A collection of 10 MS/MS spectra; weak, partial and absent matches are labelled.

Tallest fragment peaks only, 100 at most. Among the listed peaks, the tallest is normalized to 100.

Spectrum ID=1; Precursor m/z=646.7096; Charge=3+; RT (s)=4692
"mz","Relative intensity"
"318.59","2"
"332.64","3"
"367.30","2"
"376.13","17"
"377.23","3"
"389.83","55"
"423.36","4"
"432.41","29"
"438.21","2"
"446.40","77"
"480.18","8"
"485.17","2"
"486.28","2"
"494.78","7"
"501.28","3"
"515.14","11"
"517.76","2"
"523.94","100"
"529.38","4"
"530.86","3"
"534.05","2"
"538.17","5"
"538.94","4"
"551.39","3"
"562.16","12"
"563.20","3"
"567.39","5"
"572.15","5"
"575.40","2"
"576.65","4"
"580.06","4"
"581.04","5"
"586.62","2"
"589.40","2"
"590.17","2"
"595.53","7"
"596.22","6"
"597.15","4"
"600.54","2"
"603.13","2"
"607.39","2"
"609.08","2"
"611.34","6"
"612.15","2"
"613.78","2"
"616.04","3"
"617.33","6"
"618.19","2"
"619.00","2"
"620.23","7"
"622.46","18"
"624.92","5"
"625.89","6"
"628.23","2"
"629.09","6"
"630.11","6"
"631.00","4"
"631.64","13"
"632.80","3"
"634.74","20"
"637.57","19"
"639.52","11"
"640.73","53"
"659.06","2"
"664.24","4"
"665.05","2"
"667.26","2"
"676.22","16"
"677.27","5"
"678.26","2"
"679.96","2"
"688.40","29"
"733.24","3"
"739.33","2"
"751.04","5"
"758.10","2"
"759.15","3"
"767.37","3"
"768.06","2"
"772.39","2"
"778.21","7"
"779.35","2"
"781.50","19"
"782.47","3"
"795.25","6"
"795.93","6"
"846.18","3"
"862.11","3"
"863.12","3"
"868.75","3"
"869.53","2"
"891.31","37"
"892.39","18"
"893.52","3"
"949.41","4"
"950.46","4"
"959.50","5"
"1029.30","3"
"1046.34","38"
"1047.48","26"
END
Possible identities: {"[TMT6plex]-AHLLNIPSWNWK[TMT6plex] isolated at M+1": "99%"}
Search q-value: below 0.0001 | From protein: Calcium-activated potassium channel subunit alpha-1 (Kcnma1, Q08460) | Taxon: Mus musculus | Order taken from the database: A1-L4
Matched peaks:
  376.13 y(1)
  377.23 y(1) isotope
  389.83 b(5)++
  446.40 b(6)++
  515.14 y(6)-NH3++ or y(6)-H2O++
  523.94 y(6)++
  538.17 b(8)++
  562.16 y(2)
  563.20 y(2) isotope
  622.46 b(9)-H2O++
  631.64 b(9)++
  637.57 y(8)++
  664.24 b(4)
  665.05 b(4) isotope
  676.22 y(3)
  677.27 y(3) isotope
  688.40 b(10)++
  778.21 b(5)
  779.35 b(5) isotope
  781.50 b(11)++
  891.31 b(6)
  892.39 b(6) isotope
  949.41 y(5)
  1046.34 y(6)
  1047.48 y(6) isotope

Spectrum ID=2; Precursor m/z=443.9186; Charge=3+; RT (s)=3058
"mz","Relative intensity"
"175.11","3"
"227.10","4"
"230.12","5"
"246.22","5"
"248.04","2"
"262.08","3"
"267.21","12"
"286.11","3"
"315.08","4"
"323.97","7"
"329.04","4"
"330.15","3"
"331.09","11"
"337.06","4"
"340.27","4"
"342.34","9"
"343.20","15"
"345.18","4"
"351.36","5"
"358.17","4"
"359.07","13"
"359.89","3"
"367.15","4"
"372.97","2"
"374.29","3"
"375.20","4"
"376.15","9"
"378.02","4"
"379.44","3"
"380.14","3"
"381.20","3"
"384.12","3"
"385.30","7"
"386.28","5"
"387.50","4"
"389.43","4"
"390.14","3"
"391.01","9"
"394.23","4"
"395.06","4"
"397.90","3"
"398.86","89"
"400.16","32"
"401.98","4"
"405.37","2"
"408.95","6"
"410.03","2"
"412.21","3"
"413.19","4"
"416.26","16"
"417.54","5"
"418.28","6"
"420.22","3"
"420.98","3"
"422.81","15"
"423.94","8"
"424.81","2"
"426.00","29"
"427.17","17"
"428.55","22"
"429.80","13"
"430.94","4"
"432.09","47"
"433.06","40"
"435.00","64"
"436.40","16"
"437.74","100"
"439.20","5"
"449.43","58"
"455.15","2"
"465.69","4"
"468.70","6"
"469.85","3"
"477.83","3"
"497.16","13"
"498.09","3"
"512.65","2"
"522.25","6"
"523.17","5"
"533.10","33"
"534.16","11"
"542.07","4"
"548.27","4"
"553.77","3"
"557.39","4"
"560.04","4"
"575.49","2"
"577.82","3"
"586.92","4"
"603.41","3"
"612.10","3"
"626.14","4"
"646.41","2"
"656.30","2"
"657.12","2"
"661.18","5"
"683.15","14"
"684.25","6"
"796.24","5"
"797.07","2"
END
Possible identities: {"[TMT6plex]-GPIDAITGEAR isolated at M+1": "99%"}
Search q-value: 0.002 | Order taken from the database: G1-P2, G8-R11
Matched peaks:
  267.21 y(5)++
  342.34 b(5)++
  359.07 y(7)++
  384.12 b(2)
  398.86 b(6)++
  432.09 y(4)
  437.74 parent-H2O+++
  449.43 b(7)++
  497.16 b(3)
  498.09 b(3) isotope
  533.10 y(5)
  534.16 y(5) isotope
  683.15 b(5)
  684.25 b(5) isotope

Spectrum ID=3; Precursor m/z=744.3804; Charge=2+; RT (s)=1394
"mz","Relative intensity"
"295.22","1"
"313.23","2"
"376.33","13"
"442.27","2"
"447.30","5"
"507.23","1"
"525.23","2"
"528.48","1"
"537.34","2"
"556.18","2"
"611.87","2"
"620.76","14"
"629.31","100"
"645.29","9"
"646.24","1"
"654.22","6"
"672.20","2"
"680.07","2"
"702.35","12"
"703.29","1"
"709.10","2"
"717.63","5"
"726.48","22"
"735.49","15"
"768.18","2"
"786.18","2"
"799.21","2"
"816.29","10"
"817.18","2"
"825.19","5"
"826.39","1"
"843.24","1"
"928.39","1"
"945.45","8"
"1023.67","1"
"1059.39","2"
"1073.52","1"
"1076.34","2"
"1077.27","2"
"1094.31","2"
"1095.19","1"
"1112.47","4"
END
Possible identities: {"ETPSQENGPTAK[TMT6plex]": "99%"}
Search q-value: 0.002 | From protein: Protein phosphatase 1G (Ppm1g, Q61074) | Taxon: Mus musculus | Order taken from the database: E1-T2, P3-Q5, P9-T10
Matched peaks:
  376.33 y(1)
  447.30 y(2)
  525.23 b(5)-H2O
  620.76 y(10)-H2O++ or y(10)-NH3++
  629.31 y(10)++
  645.29 y(4)
  646.24 y(4) isotope
  654.22 b(6)-H2O
  672.20 b(6)
  702.35 y(5)
  703.29 y(5) isotope
  735.49 parent-H2O++
  816.29 y(6)
  817.18 y(6) isotope
  825.19 b(8)-H2O
  945.45 y(7)
  1112.47 b(11)

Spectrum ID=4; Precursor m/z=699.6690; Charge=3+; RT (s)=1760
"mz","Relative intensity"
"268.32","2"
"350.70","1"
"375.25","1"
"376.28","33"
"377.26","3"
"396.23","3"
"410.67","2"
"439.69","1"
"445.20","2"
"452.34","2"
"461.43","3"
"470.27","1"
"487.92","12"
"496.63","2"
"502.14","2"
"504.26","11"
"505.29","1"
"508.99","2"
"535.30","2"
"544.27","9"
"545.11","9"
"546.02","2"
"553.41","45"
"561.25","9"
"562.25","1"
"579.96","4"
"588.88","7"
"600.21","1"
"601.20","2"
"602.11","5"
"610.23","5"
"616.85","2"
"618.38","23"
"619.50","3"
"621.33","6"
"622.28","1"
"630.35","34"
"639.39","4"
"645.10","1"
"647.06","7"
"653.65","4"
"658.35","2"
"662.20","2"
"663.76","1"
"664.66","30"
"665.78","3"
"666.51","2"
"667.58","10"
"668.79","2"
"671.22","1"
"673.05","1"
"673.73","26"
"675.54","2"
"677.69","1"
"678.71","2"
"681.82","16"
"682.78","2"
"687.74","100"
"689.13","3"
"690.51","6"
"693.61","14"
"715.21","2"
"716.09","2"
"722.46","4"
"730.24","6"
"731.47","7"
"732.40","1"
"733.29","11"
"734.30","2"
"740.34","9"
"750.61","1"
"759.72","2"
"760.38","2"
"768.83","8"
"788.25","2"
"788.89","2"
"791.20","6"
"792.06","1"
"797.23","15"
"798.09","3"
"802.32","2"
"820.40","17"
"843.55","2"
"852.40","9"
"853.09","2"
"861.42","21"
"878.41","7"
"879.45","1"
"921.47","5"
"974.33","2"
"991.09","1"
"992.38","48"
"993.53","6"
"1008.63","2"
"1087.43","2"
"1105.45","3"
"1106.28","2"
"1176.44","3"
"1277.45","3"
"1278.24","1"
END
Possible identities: {"[TMT6plex]-ASNC[Carbamidomethyl]ESNPSTSN[Deamidated]GGQK[TMT6plex]": "99%"}
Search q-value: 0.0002 | From protein: Mitochondrial protein C2orf69 homolog (Q9D9H8) | Taxon: Mus musculus | Order taken from the database: A1-C4, P8-S9
Matched peaks:
  376.28 y(1)
  377.26 y(1) isotope
  410.67 y(6)++
  504.26 y(2)
  505.29 y(2) isotope
  544.27 y(3)-NH3 or y(9)-H2O++
  553.41 y(9)++
  561.25 y(3)
  562.25 y(3) isotope
  588.88 b(9)++
  610.23 y(10)++
  618.38 y(4)
  619.50 y(4) isotope
  630.35 b(10)-H2O++
  639.39 b(10)++
  662.20 b(4)
  673.73 b(11)-H2O++
  693.61 parent-H2O+++
  733.29 y(5)
  734.30 y(5) isotope
  740.34 b(12)++
  768.83 b(13)++
  788.25 b(14)-H2O++
  791.20 b(5)
  792.06 b(5) isotope
  797.23 b(14)++
  820.40 y(6)
  852.40 b(15)-H2O++
  861.42 b(15)++ or b(6)-NH3
  878.41 b(6)
  879.45 b(6) isotope
  921.47 y(7)
  992.38 b(7)
  993.53 b(7) isotope
  1105.45 y(9)
  1106.28 y(9) isotope
  1176.44 b(9)
  1277.45 b(10)

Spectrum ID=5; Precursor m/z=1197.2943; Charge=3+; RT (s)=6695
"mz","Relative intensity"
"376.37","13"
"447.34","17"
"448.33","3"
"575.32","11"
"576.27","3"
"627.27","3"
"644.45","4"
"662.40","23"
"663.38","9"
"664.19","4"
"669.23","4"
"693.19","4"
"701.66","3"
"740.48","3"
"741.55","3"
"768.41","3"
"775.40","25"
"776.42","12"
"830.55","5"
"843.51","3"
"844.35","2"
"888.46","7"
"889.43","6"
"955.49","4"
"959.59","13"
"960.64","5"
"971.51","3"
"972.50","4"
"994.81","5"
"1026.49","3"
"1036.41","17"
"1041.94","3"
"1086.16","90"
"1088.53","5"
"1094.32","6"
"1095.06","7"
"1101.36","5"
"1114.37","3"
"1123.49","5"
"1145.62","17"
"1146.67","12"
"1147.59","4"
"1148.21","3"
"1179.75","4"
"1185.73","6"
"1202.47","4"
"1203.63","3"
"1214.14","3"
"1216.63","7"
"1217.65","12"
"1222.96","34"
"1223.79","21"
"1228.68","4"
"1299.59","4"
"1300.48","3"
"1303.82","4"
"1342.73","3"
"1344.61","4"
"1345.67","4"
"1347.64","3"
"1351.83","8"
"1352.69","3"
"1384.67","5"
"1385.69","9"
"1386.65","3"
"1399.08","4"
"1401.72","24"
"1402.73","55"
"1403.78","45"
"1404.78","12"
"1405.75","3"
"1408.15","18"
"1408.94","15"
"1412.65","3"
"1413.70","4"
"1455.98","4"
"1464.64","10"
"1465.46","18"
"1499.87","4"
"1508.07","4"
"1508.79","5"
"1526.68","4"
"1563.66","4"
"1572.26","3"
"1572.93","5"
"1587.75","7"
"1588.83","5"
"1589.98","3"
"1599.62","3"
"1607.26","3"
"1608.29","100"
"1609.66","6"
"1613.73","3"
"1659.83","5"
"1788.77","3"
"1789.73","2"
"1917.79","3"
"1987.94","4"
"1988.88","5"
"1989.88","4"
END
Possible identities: {"[TMT6plex]-VTVDQAEETTVGQ[Deamidated]AEEATVGQAGEAILSQAK[TMT6plex]": "85%"}
From protein: A-kinase anchor protein 5 (Akap5, D3YVF0) | Taxon: Mus musculus | Order taken from the database: V1-A6, E8-V11, G12-A14, E16-A17, T18-V19, G23-E24
Matched peaks:
  376.37 y(1)
  447.34 y(2)
  448.33 y(2) isotope
  575.32 y(3)
  576.27 y(3) isotope
  662.40 y(4)
  663.38 y(4) isotope
  775.40 y(5)
  776.42 y(5) isotope
  843.51 b(6)
  888.46 y(6)
  955.49 b(7)-NH3
  959.59 y(7)
  960.64 y(7) isotope
  972.50 b(7)
  1036.41 b(18)-H2O++
  1086.16 b(19)-H2O++
  1123.49 b(20)++
  1145.62 y(9)
  1146.67 y(9) isotope
  1216.63 y(10)
  1222.96 b(22)++
  1351.83 b(25)++
  1385.69 b(11)-NH3
  1386.65 b(11)-NH3 isotope
  1401.72 y(12)
  1402.73 b(11)
  1403.78 b(11) isotope
  1408.15 b(26)++
  1464.64 b(27)++ or y(27)-H2O++
  1608.29 b(30)++
  1659.83 b(14)
  1788.77 b(15)
  1789.73 b(15) isotope
  1988.88 b(17)
  1989.88 b(17) isotope

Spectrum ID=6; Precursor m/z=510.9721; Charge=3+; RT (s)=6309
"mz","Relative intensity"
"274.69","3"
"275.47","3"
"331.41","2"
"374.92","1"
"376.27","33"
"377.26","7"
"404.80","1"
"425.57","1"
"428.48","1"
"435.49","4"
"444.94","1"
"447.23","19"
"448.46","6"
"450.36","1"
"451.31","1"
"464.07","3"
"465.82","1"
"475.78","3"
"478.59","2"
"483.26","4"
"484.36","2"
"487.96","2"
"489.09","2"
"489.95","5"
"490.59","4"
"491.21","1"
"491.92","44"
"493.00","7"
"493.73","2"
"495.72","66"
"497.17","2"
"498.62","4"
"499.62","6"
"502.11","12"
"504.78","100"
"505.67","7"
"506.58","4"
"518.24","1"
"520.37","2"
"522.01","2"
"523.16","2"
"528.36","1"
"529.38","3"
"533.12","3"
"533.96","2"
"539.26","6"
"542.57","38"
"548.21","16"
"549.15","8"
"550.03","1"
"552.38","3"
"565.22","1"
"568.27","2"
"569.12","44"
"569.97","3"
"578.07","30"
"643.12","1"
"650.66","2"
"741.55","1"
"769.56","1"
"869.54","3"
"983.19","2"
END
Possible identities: {"[TMT6plex]-ALYEYLTAK[TMT6plex] isolated at M+1": "90%"}
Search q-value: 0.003 | From protein: Leucine-rich PPR motif-containing protein, mitochondrial (Lrpprc, Q6PB66) | Taxon: Mus musculus | Order taken from the database: A1-Y5
Matched peaks:
  274.69 y(3)++
  331.41 y(4)++
  376.27 y(1)
  377.26 y(1) isotope
  447.23 y(2)
  491.92 b(6)++
  504.78 parent-H2O+++
  542.57 b(7)++
  548.21 y(3)
  569.12 b(8)-H2O++
  578.07 b(8)++
  869.54 b(5)

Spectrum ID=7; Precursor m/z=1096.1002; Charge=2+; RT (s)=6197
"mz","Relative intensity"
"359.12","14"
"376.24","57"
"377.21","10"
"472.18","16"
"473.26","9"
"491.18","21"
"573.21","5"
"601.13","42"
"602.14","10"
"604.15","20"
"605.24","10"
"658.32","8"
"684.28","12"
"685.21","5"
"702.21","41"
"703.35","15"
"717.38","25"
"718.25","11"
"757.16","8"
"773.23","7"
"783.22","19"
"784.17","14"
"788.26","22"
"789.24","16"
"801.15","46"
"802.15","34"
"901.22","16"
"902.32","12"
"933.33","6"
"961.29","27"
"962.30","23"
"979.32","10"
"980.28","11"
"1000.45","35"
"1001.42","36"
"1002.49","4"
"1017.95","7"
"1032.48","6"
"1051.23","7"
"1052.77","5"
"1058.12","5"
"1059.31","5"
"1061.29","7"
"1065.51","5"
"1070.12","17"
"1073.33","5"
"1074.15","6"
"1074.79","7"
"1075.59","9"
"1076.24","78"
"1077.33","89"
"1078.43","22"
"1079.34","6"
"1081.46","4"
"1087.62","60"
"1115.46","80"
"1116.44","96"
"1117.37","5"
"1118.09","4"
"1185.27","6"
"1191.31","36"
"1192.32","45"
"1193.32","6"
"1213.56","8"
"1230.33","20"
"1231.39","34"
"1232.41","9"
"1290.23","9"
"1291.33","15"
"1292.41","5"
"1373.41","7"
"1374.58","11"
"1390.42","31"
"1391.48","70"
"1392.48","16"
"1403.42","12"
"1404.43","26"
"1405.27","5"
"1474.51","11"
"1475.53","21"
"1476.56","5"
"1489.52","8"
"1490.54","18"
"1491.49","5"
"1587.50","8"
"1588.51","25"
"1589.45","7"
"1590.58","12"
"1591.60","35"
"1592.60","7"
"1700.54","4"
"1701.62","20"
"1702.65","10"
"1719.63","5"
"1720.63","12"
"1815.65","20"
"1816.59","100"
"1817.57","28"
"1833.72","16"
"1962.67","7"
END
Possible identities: {"[TMT6plex]-ELETVC[Carbamidomethyl]N[Deamidated]DVLALLDK[TMT6plex]": "98%"}
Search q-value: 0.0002 | From protein: 14-3-3 protein eta (Ywhah, P68510) | Taxon: Mus musculus | Order taken from the database: V9-L10
Matched peaks:
  359.12 b(1)
  376.24 y(1)
  377.21 y(1) isotope
  472.18 b(2)
  491.18 y(2)
  573.21 a(3)
  601.13 b(3)
  602.14 b(3) isotope
  604.15 y(3)
  605.24 y(3) isotope
  684.28 b(4)-H2O
  702.21 b(4)
  703.35 b(4) isotope
  717.38 y(4)
  718.25 y(4) isotope
  773.23 a(5)
  783.22 b(5)-H2O
  788.26 y(5)
  801.15 b(5)
  933.33 a(6)
  961.29 b(6)
  1000.45 y(7)
  1076.24 b(7)
  1115.46 y(8)
  1191.31 b(8)
  1213.56 y(9)-NH3
  1390.42 y(10)
  1403.42 b(10)
  1474.51 b(11)
  1489.52 y(11)
  1587.50 b(12)
  1590.58 y(12)
  1701.62 y(13)-H2O
  1719.63 y(13)
  1815.65 b(14)

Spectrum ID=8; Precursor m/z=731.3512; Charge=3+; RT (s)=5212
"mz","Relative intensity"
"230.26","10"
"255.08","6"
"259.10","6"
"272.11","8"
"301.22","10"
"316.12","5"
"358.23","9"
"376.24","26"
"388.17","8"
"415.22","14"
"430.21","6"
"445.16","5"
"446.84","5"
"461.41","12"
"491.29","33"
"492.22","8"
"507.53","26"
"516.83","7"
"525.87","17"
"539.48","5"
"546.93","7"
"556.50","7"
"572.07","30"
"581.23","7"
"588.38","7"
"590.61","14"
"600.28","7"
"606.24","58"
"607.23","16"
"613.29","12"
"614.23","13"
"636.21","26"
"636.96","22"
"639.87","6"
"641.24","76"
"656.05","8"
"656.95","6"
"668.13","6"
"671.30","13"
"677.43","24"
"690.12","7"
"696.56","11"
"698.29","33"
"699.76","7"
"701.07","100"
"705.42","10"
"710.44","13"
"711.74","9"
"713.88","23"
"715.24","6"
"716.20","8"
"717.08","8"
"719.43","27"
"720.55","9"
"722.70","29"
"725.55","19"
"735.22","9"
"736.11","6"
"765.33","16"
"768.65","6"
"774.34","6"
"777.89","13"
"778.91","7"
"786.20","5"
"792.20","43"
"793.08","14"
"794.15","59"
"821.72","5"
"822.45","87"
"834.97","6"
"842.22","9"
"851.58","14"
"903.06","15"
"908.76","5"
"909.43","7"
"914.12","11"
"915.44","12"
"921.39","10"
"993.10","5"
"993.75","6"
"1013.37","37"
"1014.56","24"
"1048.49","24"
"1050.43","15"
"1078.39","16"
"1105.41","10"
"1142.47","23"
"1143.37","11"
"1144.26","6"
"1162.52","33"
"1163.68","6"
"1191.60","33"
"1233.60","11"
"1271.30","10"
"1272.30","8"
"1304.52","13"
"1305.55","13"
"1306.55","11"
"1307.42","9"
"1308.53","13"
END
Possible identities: {"[TMT6plex]-PSWADQVEEEGEDDK[TMT6plex]": "99%"}
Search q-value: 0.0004 | From protein: Eukaryotic translation initiation factor 3 subunit G (Eif3g, Q9Z1D1) | Taxon: Mus musculus | Order taken from the database: P1-W3
Matched peaks:
  358.23 y(1)-H2O
  376.24 y(1)
  461.41 y(6)++
  491.29 y(2)
  492.22 y(2) isotope
  507.53 b(7)++
  525.87 y(7)++
  572.07 b(8)++ or a(3)
  581.23 y(8)-H2O++
  588.38 y(3)-H2O
  590.61 y(8)++
  600.28 b(3)
  606.24 y(3)
  607.23 y(3) isotope
  636.21 b(9)++
  639.87 y(9)++
  671.30 b(4)
  701.07 b(10)++
  725.55 parent-H2O+++
  735.22 y(4)
  736.11 y(4) isotope
  774.34 y(5)-H2O
  786.20 b(5)
  792.20 y(5)
  793.08 y(5) isotope
  794.15 b(12)++
  851.58 b(13)++
  908.76 b(14)++
  921.39 y(6)
  1013.37 b(7)
  1014.56 b(7) isotope
  1050.43 y(7)
  1142.47 b(8)
  1143.37 b(8) isotope

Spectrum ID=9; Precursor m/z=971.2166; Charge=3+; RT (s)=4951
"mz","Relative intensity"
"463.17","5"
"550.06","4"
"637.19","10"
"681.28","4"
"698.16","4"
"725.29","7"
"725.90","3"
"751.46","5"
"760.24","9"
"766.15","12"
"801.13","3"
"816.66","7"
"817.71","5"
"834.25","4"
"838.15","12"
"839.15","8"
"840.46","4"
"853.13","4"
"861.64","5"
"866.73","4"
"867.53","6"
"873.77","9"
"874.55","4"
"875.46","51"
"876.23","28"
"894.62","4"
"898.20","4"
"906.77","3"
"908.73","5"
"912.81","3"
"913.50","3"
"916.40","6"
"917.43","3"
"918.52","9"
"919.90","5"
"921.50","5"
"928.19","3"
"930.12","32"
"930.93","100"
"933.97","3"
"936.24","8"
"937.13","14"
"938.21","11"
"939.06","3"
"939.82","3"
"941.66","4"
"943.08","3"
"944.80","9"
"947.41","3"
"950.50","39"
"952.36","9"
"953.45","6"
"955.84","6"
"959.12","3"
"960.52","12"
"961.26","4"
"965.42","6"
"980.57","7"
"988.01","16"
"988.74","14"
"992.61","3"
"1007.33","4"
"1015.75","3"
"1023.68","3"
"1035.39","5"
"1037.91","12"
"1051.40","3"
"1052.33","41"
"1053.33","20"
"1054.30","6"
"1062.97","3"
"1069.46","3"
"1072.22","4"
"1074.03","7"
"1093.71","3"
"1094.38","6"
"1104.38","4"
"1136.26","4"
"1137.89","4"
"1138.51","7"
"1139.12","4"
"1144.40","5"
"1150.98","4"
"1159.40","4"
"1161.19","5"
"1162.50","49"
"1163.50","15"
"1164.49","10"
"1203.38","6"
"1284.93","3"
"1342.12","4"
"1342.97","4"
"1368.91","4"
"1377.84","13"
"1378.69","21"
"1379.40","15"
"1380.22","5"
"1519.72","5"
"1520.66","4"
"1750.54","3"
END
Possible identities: {"[TMT6plex]-NYSMIVN[Deamidated]NLLK[TMT6plex]PISVESSSK[TMT6plex]": "75%", "[TMT6plex]-NYSMIVNN[Deamidated]LLK[TMT6plex]PISVESSSK[TMT6plex]": "20%"}
Same sequence; the site is what is uncertain.
From protein: Calcyclin-binding protein (Cacybp, Q9CXW3) | Taxon: Mus musculus
Matched peaks, taking the likeliest candidate:
  463.17 y(2)
  637.19 y(4)
  725.29 b(4)
  760.24 y(10)++
  766.15 y(5)
  838.15 b(5)
  839.15 b(5) isotope
  873.77 y(12)++
  875.46 b(11)++
  930.93 y(13)++
  952.36 y(7)
  953.45 y(7) isotope
  980.57 b(13)++
  988.01 y(14)++
  1037.91 y(15)++
  1052.33 b(7)
  1053.33 b(7) isotope
  1162.50 y(9)
  1163.50 y(9) isotope
  1519.72 y(10)
  1520.66 y(10) isotope

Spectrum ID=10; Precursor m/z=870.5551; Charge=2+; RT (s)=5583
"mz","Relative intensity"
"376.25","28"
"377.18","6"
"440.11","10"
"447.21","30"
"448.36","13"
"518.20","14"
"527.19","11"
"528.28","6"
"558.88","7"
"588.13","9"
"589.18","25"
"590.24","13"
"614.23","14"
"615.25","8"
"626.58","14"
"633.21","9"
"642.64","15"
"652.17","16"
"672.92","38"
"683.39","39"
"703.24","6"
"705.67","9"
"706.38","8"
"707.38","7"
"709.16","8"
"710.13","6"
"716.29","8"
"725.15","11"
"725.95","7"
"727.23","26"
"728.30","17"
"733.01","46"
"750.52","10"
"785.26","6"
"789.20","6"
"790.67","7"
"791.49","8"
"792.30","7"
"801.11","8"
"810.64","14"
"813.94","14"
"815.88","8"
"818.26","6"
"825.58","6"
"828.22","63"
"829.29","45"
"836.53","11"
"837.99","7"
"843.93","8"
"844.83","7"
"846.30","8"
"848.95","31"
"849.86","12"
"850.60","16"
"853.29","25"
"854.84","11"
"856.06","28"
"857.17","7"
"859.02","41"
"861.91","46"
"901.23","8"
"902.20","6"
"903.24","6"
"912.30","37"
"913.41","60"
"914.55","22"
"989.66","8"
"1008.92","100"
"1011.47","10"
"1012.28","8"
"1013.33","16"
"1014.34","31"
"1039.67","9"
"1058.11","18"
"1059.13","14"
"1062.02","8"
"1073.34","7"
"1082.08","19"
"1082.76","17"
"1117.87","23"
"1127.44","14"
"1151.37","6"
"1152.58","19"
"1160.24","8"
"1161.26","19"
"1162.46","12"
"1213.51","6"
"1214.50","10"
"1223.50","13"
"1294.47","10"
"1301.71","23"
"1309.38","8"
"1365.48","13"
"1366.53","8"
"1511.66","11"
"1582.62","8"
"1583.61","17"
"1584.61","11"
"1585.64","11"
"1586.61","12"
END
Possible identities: {"[TMT6plex]-PLSSLTPLIAAAK[TMT6plex]": "99%"}
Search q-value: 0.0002 | From protein: non-specific serine/threonine protein kinase (Pak1, G5E884) | Taxon: Mus musculus | Order taken from the database: P1-L2, P7-I9
Matched peaks:
  376.25 y(1)
  377.18 y(1) isotope
  440.11 b(2)
  447.21 y(2)
  518.20 y(3)
  527.19 b(3)
  589.18 y(4)
  590.24 y(4) isotope
  614.23 b(4)
  709.16 b(5)-H2O
  727.23 b(5)
  828.22 b(6)
  912.30 y(7)
  1013.33 y(8)
  1151.37 b(9)
  1213.51 y(10)

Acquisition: The sample material stems from Mus musculus. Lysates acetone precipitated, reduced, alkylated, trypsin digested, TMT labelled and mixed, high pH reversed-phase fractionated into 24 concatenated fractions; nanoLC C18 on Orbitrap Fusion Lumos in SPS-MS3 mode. The enzyme used for digestion was trypsin. Fragmentation type: CID. Fragment masses are of low resolution, good to about 0.5 m/z.